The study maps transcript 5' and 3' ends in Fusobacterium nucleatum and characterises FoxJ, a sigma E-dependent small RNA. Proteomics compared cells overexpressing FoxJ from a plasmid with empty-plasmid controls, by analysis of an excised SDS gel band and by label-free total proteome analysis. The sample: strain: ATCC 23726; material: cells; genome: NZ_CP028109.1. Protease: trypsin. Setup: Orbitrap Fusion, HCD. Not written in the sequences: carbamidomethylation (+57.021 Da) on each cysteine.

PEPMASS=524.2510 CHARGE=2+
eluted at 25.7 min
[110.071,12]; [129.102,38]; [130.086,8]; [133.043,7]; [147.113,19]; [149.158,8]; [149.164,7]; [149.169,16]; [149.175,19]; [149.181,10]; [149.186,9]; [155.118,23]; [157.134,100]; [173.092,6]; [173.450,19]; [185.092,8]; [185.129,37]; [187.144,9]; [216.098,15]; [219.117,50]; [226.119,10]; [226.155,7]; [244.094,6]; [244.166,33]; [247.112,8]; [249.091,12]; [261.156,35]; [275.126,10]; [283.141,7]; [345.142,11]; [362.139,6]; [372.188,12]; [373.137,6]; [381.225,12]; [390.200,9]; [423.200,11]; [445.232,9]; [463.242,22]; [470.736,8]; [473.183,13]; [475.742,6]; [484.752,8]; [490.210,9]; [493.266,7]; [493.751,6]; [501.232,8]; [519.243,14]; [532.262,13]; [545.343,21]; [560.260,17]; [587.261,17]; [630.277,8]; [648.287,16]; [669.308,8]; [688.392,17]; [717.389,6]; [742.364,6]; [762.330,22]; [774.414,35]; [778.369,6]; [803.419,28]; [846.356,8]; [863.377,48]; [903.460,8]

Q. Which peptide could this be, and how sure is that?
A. ALTNEEENK
ID confidence: 0.99
Could also be: none

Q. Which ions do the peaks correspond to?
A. a2 (157.134), y7 (863.377), y1-H2O (129.102), b2 (185.129), y2 (261.156), y6 (762.330), y1 (147.113), y5 (648.287), y4 (519.243), y3-H2O (372.188), TNE internal (345.142), y3 (390.200), y4-H2O (501.232), y5-H2O (630.277), y7-NH3 (846.356), y1-NH3 (130.086), NEE internal (373.137)

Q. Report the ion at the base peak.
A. m/z 157.134 = a2; the first 2 residues (AL), charge 1+, minus CO.

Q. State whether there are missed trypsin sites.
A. Zero.

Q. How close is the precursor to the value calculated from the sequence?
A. Theoretical m/z 524.2513; mass error -0.5 ppm.